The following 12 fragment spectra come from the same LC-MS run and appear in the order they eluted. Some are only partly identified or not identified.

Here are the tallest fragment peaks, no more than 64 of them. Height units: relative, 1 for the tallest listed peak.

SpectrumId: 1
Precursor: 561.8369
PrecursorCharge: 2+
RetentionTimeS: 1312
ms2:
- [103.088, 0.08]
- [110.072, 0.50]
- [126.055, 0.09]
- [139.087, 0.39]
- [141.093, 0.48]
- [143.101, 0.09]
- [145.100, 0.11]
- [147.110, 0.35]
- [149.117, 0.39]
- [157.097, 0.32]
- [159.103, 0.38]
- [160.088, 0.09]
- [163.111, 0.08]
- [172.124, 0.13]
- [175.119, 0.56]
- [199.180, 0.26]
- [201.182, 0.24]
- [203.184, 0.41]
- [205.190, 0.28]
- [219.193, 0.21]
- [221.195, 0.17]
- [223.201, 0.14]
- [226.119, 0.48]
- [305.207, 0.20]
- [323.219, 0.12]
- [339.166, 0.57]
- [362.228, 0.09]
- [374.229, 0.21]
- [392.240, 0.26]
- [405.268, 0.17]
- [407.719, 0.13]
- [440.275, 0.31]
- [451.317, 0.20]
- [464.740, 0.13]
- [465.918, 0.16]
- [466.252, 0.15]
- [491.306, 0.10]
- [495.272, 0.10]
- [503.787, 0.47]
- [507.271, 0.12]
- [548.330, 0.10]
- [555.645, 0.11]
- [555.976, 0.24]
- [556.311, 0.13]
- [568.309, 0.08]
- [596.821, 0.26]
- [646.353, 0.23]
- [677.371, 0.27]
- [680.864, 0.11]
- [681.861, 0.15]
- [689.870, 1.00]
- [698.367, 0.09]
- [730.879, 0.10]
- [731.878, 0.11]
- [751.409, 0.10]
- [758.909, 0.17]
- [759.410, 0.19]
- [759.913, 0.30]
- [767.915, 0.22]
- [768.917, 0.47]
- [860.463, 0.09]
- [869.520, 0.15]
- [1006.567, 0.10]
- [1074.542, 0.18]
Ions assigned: nothing assigned
Call: none found
Precursor neutral mass: 1121.659 Da

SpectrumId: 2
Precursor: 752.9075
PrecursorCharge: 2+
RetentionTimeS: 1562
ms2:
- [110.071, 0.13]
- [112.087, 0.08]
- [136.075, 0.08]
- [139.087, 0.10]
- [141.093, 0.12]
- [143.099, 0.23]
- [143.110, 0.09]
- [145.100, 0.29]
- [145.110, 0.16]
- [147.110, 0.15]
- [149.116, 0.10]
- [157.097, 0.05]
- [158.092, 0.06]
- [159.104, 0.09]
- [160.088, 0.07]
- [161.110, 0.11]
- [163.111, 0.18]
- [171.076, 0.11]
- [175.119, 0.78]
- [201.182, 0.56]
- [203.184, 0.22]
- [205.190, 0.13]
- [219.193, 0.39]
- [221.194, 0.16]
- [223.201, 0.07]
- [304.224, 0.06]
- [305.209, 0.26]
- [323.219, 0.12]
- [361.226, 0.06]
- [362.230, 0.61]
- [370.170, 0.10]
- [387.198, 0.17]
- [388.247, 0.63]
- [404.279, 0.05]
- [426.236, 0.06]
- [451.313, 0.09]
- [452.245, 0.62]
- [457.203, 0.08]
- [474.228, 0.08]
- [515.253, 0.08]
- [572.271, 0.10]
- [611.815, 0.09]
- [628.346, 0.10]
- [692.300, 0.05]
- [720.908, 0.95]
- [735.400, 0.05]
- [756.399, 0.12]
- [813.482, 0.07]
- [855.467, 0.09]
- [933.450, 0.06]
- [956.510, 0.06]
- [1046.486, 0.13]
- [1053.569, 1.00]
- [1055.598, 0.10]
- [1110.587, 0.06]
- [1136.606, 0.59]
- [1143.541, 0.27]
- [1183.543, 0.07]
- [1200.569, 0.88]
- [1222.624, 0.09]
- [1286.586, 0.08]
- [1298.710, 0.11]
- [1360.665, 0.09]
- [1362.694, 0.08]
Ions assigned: y1 +R = 175.12, y3 +PD = 387.20, y4 +Q = 515.25, y5 +I = 628.35, y6 +Q = 756.40, y7 +V = 855.47, y8 +T = 956.51, y9 +P = 1053.57, b1 +[+304.2054]-M[+15.9949] = 452.25, y1-NH3 = 158.09, y3-NH3 = 370.17, precursor-CH4SO++ = 720.91, internal PTVQ = 426.24, Imm-R-NH3 = 112.09
Call: [+304.2054]-M[+15.9949]PTVQIQPDR (confident, 99%)
PTMs: an iTRAQ 8-plex tag on the N-terminus and oxidation on M1 | Error: -1.2 ppm | Protein's organism: Penaeus vannamei | Precursor neutral mass: 1503.800 Da

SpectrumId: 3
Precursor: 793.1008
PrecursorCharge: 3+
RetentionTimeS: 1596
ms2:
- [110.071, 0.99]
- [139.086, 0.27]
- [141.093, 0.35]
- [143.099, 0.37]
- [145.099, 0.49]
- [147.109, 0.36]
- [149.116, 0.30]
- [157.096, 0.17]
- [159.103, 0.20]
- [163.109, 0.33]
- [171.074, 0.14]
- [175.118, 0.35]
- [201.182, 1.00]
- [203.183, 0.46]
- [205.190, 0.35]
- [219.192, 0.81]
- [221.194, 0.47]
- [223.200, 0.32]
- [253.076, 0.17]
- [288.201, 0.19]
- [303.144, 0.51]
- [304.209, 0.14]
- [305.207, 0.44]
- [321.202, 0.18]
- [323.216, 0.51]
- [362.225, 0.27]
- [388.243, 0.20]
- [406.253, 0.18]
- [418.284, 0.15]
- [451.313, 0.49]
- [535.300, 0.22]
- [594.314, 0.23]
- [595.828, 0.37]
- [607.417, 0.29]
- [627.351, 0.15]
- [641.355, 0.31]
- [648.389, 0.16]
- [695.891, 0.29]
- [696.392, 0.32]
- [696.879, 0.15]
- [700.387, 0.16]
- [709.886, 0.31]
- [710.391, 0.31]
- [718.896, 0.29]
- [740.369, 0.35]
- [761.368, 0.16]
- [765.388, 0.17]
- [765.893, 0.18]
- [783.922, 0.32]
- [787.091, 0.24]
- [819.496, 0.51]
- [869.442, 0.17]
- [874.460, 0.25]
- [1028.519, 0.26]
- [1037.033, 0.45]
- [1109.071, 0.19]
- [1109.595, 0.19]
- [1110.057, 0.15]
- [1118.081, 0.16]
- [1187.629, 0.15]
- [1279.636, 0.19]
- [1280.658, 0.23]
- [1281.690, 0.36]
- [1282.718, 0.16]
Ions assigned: y1 +K[+304.2054] = 451.31, y2 +R = 607.42, y2++ = 304.21, y4 +PN[+0.9840] = 819.50, y7++ +FSH = 595.83, y10++ +SHD = 765.39, b1 +[+304.2054]-T = 406.25, b2 +E = 535.30, b3 +L = 648.39, b8 = 1187.63, b8++ = 594.31, precursor-H2O+++ = 787.09, Imm-H = 110.07, y10++ isotope = 765.89
Call: [+304.2054]-TELTVSHDFSHPN[+0.9840]RK[+304.2054] (confident, 98%)
PTMs: an iTRAQ 8-plex tag on the N-terminus, deamidation on N13 and an iTRAQ 8-plex tag on K15 | Error: +6.7 ppm | Precursor neutral mass: 2376.281 Da

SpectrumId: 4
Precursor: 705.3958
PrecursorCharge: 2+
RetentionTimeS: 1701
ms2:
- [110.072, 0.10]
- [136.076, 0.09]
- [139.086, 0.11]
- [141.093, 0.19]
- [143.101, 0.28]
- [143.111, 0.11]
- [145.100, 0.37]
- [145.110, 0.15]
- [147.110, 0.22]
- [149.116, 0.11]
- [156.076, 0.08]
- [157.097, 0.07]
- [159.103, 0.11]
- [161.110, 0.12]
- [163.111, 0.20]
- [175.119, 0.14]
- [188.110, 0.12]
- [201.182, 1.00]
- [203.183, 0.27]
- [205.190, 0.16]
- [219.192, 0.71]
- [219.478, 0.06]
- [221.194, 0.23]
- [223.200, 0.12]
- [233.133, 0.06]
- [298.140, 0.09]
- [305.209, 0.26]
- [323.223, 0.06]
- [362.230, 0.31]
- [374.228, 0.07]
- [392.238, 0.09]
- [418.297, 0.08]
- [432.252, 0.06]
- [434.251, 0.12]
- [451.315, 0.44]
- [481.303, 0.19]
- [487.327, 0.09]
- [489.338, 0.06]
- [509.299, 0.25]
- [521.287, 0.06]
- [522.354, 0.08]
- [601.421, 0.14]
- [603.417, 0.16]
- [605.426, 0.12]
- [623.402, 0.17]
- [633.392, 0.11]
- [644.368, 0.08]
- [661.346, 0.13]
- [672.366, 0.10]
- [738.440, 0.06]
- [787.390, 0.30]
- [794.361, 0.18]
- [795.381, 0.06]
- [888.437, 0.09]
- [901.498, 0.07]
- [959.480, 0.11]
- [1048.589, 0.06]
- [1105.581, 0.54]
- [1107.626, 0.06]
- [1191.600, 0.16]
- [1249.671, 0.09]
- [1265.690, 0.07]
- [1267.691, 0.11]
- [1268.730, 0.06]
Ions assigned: y1 +K[+304.2054] = 451.32, y2 +A = 522.35, y3 +T = 623.40, y4 +D = 738.44, y5 +Y = 901.50, b1 +[+304.2054]-G = 362.23, b2 +F = 509.30, b3 +Y = 672.37, b4 +D = 787.39, b5 +T = 888.44, b6 +A = 959.48, a2 = 481.30, a3 = 644.37, Imm-Y = 136.08, whole tag = 305.21
Call: [+304.2054]-GFYDTAK[+304.2054] (confident, 99%)
PTMs: an iTRAQ 8-plex tag on the N-terminus and an iTRAQ 8-plex tag on K7 | Error: -2.9 ppm | Precursor neutral mass: 1408.777 Da

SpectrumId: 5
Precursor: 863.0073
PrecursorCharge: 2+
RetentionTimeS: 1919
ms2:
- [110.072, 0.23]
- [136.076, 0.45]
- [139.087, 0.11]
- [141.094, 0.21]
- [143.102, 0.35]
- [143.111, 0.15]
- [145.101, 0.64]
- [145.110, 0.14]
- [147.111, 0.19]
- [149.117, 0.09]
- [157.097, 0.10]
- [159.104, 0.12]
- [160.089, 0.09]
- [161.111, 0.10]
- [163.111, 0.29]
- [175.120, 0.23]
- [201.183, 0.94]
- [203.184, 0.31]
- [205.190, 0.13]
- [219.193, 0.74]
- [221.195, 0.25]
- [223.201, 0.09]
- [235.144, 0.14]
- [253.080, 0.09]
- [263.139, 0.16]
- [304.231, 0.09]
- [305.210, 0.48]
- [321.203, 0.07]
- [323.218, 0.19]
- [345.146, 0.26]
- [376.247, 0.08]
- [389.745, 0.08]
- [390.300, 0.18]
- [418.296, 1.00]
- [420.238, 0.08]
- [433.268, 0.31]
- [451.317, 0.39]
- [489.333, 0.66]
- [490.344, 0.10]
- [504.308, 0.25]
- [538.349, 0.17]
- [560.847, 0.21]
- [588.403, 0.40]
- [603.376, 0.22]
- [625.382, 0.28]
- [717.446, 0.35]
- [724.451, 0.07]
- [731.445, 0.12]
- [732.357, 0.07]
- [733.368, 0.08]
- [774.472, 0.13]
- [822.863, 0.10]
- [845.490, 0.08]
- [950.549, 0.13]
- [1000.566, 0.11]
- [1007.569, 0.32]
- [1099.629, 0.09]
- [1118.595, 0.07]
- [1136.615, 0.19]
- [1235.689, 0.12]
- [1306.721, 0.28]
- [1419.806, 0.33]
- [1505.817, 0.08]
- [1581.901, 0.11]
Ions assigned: y1 +K[+304.2054] = 451.32, y2 +S = 538.35, y3 +S = 625.38, y4 +V = 724.45, y6 +PE = 950.55, y7 +G = 1007.57, y8 +E = 1136.62, y9 +V = 1235.69, y10 +A = 1306.72, b1 +[+304.2054]-I = 418.30, b2 +A = 489.33, b3 +V = 588.40, b4 +E = 717.45, b5 +G = 774.47, b7 +PE = 1000.57, b8 +V = 1099.63, y8-H2O = 1118.60, a1 = 390.30, whole tag = 305.21
Call: [+304.2054]-IAVEGPEVSSK[+304.2054] via the M+1 peak (confident, 99%)
PTMs: an iTRAQ 8-plex tag on the N-terminus and an iTRAQ 8-plex tag on K11 | Protein's organism: Penaeus vannamei | Precursor neutral mass: 1724.000 Da (M+1 peak)

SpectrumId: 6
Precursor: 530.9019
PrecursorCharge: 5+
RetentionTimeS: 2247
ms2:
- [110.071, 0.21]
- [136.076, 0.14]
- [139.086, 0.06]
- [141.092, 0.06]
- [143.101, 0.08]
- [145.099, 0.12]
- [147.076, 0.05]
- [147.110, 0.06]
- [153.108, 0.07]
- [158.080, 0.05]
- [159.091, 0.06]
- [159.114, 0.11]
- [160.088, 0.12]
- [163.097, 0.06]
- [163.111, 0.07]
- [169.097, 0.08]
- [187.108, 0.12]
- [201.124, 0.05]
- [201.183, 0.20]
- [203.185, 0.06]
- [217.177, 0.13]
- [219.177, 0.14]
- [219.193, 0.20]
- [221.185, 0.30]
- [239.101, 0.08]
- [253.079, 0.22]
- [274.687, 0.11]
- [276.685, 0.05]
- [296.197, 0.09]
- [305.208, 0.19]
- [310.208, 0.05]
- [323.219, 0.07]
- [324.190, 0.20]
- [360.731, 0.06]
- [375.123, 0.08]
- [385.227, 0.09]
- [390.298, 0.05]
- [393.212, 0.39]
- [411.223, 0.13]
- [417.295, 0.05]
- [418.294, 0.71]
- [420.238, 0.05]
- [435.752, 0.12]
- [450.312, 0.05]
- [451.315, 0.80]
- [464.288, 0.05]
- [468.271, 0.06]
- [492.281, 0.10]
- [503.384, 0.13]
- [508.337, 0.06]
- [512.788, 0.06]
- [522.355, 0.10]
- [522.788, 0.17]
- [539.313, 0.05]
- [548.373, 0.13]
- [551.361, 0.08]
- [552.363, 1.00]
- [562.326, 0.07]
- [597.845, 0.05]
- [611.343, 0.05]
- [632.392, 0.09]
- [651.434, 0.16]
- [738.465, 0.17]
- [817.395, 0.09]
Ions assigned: y1 +K[+304.2054] = 451.32, y2 +A = 522.36, y3++ +P = 310.21, b1 +[+304.2054]-D = 420.24, b3 +IV = 632.39, b4++ +H = 385.23, b5++ +T = 435.75, b7++ +PG = 512.79, b8++ +V = 562.33, b9++ +A = 597.85, Imm-H = 110.07
Call: [+304.2054]-DIVHTPGVAADLSHINSPAK[+304.2054] (confident, 99%)
PTMs: an iTRAQ 8-plex tag on the N-terminus and an iTRAQ 8-plex tag on K20 | Error: +1.2 ppm | Protein's organism: Penaeus vannamei | Precursor neutral mass: 2649.473 Da

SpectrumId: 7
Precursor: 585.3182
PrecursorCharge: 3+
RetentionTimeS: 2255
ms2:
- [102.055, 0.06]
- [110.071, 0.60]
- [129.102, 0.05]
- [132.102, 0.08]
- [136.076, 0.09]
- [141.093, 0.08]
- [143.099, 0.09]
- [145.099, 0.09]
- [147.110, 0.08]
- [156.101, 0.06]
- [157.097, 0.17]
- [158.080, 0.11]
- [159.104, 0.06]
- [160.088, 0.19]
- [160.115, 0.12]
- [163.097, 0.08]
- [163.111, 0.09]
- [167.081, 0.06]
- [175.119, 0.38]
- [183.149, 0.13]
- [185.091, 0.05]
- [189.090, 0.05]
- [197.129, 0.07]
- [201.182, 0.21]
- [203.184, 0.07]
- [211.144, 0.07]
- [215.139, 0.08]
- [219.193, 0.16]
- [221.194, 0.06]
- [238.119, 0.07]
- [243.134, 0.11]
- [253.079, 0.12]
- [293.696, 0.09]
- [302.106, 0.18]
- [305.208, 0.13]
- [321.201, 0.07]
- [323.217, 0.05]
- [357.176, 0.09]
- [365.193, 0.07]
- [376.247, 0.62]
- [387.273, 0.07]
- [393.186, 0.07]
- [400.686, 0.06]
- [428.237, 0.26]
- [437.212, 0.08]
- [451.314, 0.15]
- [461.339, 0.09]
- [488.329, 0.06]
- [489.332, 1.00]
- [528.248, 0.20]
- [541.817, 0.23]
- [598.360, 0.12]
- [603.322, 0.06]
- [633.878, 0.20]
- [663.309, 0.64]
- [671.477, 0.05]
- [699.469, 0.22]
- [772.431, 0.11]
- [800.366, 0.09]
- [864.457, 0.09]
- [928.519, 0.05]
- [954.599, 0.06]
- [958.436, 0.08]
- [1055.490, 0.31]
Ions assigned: y1 +R = 175.12, y3 +FD = 437.21, y5 +PE = 663.31, y6 +H = 800.37, y6++ = 400.69, y8 +SA = 958.44, y9 +P = 1055.49, y9++ = 528.25, b1 +[+304.2054]-A = 376.25, b2 +I = 489.33, b4 +PL = 699.47, b7 +PSA = 954.60, a2 = 461.34, a4 = 671.48, internal PS-CO = 157.10, internal PS-H2O = 167.08, internal IP-CO = 183.15, internal PS = 185.09, internal IP = 211.14, internal PSAH = 393.19, internal PLPSAH = 603.32, Imm-E = 102.06, Imm-H = 110.07
Call: [+304.2054]-AIPLPSAHPEFDR (confident, 99%)
PTMs: an iTRAQ 8-plex tag on the N-terminus | Error: -7.9 ppm | Protein's organism: Penaeus vannamei | Precursor neutral mass: 1752.933 Da

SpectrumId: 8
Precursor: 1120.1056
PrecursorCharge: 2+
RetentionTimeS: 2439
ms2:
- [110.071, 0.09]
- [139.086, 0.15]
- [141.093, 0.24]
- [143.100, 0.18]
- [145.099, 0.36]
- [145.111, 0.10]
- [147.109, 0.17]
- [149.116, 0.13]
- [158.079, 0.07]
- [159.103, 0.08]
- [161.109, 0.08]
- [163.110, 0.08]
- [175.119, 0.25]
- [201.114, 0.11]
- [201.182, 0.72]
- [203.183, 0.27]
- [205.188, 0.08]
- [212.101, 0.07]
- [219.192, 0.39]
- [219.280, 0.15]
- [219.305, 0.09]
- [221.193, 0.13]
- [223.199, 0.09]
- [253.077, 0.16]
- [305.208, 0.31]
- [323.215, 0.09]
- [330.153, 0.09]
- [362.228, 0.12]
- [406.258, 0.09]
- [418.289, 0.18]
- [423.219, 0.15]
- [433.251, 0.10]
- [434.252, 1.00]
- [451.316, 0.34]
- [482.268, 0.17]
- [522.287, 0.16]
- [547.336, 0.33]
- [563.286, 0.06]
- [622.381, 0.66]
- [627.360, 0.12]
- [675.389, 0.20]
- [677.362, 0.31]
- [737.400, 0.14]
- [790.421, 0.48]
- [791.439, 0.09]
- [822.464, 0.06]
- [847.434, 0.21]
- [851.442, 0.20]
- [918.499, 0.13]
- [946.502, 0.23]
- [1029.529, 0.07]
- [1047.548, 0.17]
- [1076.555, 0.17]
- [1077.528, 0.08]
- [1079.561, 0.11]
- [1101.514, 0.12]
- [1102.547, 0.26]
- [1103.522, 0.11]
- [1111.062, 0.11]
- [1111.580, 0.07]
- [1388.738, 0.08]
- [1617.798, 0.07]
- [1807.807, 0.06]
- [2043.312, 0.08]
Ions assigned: y1 +K[+304.2054] = 451.32, y3 +GN = 622.38, y4 +N[+0.9840] = 737.40, y5 +N = 851.44, y7 +LD = 1079.56, b1 +[+304.2054]-E = 434.25, b2 +I = 547.34, b3 +Q = 675.39, b4 +D = 790.42, b5 +G = 847.43, b6 +V = 946.50, b7 +T = 1047.55, b10 +LLD = 1388.74, b12 +NN[+0.9840] = 1617.80, b7-H2O = 1029.53, a1 = 406.26, precursor-NH3++ = 1111.58, whole tag = 305.21
Call: [+304.2054]-EIQDGVTLLDNN[+0.9840]GNK[+304.2054] (confident, 99%)
PTMs: an iTRAQ 8-plex tag on the N-terminus, deamidation on N12 and an iTRAQ 8-plex tag on K15 | Error: +0.6 ppm | Protein's organism: Penaeus vannamei | Precursor neutral mass: 2238.197 Da

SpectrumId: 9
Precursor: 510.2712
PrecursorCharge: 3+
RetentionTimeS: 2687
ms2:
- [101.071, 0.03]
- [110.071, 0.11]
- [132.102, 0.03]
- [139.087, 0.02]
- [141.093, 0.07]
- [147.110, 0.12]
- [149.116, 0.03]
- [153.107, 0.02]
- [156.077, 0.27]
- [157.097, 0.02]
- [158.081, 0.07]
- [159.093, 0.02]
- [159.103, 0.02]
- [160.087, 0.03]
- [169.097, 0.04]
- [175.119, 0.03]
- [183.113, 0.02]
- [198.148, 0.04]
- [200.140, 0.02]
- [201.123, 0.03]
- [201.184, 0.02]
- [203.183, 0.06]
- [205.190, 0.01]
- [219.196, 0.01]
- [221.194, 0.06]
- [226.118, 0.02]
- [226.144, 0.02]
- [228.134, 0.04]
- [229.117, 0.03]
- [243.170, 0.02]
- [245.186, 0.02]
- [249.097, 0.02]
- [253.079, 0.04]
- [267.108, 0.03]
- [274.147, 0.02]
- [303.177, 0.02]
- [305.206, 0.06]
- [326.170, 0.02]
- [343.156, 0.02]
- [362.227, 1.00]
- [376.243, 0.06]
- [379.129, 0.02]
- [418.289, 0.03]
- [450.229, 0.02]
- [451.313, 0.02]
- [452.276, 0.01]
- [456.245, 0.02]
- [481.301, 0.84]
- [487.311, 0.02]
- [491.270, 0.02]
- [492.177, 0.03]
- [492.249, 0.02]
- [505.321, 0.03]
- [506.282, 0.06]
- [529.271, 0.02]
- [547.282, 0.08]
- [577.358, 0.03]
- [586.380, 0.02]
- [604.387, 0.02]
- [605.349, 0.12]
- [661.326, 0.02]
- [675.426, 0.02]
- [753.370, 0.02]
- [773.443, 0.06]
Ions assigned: y1 +R = 175.12, y4 +TSS = 450.23, y5 +P = 547.28, y5++ = 274.15, y6 +N = 661.33, b2 +ID = 229.12, b4 +IN = 456.25, y5-H2O = 529.27, a2 = 201.12
Call: IDINIADINPTSSR (leaning, 75%); or none of these (doubtful, 25%)
Precursor neutral mass: 1527.792 Da

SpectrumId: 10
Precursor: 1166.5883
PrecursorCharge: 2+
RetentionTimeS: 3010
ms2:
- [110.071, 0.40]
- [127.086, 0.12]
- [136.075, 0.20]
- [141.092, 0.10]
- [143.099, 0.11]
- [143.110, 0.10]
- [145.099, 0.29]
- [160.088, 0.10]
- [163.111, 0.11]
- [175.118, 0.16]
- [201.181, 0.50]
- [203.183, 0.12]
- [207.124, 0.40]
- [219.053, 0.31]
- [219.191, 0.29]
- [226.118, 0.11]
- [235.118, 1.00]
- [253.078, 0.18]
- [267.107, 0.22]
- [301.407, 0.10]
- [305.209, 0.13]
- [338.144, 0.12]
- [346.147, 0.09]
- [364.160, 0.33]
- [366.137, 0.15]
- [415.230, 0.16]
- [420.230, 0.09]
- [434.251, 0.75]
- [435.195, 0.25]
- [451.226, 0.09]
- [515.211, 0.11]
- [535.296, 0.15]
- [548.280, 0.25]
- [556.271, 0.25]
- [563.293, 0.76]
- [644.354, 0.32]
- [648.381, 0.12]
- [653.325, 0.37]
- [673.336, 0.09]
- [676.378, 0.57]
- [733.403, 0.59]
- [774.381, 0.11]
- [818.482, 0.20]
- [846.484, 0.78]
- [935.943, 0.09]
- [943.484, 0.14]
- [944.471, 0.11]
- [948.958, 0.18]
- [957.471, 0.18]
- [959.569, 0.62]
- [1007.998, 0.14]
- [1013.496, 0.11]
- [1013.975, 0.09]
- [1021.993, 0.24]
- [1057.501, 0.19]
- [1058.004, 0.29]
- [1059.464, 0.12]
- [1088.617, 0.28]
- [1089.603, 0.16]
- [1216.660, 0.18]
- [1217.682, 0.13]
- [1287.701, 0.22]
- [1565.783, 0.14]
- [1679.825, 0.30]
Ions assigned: y5 = 556.27, y6 +P = 653.33, b1 +[+304.2054]-E = 434.25, b2 +E = 563.29, b3 +L = 676.38, b4 +G = 733.40, b5 +L = 846.48, b6 +I = 959.57, b7 +E = 1088.62, b8 +Q = 1216.66, b9 +A = 1287.70, b11 +YD = 1565.78, b12 +N = 1679.83, b14++ +PH = 957.47, b15++ +E = 1021.99, b16++ +A = 1057.50, b14-NH3++ = 948.96, b15-NH3++ = 1013.50, a2 = 535.30, a3 = 648.38, a5 = 818.48, internal PH-CO = 207.12, internal PH = 235.12, internal HE = 267.11, internal HEA = 338.14, internal PHE-H2O = 346.15, internal PHE = 364.16, internal PHEA = 435.20, internal HEAL = 451.23, internal PHEAL = 548.28, Imm-H = 110.07, Imm-Y = 136.08, whole tag = 305.21, b16++ isotope = 1058.00
Call: [+304.2054]-EELGLIEQAYDNPHEALS (confident, 99%)
PTMs: an iTRAQ 8-plex tag on the N-terminus | Error: +3.6 ppm | Protein's organism: Penaeus vannamei | Precursor neutral mass: 2331.162 Da

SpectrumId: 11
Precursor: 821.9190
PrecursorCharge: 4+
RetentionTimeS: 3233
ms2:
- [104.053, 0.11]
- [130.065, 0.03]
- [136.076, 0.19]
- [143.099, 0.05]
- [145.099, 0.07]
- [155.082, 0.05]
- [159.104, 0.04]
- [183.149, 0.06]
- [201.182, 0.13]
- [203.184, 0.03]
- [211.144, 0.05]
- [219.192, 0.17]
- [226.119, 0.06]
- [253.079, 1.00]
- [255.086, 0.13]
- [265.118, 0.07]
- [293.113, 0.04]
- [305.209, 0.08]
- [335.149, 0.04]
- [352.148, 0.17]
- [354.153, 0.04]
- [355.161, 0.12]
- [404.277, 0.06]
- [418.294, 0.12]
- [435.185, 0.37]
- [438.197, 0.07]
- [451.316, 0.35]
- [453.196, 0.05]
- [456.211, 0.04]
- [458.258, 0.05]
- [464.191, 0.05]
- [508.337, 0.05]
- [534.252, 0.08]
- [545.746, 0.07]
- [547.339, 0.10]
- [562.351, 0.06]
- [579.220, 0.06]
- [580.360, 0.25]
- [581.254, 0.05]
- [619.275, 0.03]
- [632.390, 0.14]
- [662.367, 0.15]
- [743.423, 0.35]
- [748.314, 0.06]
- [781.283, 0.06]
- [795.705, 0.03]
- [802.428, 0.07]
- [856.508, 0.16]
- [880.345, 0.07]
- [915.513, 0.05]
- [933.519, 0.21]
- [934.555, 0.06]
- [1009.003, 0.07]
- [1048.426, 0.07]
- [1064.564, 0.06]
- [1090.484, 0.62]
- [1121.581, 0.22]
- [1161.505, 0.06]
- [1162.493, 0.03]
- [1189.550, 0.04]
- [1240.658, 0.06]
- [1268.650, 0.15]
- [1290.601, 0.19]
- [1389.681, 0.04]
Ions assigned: y1 +K[+304.2054] = 451.32, y2 +E = 580.36, y3 +Y = 743.42, y4 +L = 856.51, y15++ = 1009.00, b1 +[+304.2054]-I = 418.29, b2 +E = 547.34, b3 +N[+0.9840] = 662.37, b6 +GTI = 933.52, b7 +M = 1064.56, b8 +G = 1121.58, b9 +F = 1268.65, y2-H2O = 562.35, b5-H2O = 802.43, b6-H2O = 915.51, a9 = 1240.66, internal PGA = 226.12, internal PGAE = 355.16, internal PGAET = 456.21, internal PGAETY = 619.28, Imm-M = 104.05, Imm-Y = 136.08
Call: [+304.2054]-IEN[+0.9840]GTIMGFPGAETYEGENLLYEK[+304.2054] (fairly confident, 90%)
PTMs: an iTRAQ 8-plex tag on the N-terminus, deamidation on N3 and an iTRAQ 8-plex tag on K24 | Error: +1.5 ppm | Precursor neutral mass: 3283.647 Da

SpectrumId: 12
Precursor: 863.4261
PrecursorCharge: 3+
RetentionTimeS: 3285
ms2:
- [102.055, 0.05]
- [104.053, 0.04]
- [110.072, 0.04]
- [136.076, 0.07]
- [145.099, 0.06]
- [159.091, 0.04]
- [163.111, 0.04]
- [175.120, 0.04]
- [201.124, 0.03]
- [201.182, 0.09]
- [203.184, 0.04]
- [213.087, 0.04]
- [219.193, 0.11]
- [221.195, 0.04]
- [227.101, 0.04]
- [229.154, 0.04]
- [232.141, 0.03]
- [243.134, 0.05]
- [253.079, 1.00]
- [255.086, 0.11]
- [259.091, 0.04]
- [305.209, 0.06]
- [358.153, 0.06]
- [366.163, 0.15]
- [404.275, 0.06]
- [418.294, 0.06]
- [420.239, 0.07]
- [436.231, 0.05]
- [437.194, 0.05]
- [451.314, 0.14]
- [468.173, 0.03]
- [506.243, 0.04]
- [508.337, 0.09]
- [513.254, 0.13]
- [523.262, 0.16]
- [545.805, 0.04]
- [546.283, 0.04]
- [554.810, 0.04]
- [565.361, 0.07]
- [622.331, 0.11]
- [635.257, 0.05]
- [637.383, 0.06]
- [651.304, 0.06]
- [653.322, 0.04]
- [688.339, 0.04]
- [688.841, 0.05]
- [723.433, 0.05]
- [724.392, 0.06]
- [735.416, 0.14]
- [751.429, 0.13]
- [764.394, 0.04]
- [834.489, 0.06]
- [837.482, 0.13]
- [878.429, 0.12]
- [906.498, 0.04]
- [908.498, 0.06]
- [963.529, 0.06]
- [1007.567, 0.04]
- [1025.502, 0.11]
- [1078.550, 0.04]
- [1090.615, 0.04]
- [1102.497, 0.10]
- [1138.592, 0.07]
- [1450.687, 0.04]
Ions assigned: y1 +R = 175.12, y2 +G = 232.14, y4 +GF = 436.23, y5 +S = 523.26, y6 +V = 622.33, y7 +L = 735.42, y8 +V = 834.49, y9 +E = 963.53, y10 +D = 1078.55, y13 +EEN = 1450.69, b1 +[+304.2054]-D = 420.24, b3 +GC[+71.0371] = 651.30, b4 +L = 764.39, b5 +N = 878.43, b6 +F = 1025.50, b7 +I = 1138.59, y5-NH3 = 506.24, Imm-E = 102.06
Call: [+304.2054]-DGC[+71.0371]LNFIEENDEVLVSGFGR (leaning, 75%); or none of these (doubtful, 25%)
Precursor neutral mass: 2587.256 Da

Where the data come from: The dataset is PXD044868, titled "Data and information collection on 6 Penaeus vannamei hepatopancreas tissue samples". Biological source: Penaeus vannamei. Sample details: material: hepatopancreas; treatment: white spot syndrome virus infection; time: 12 h post infection. Digest: trypsin. Instrument of acquisition: Q Exactive HF.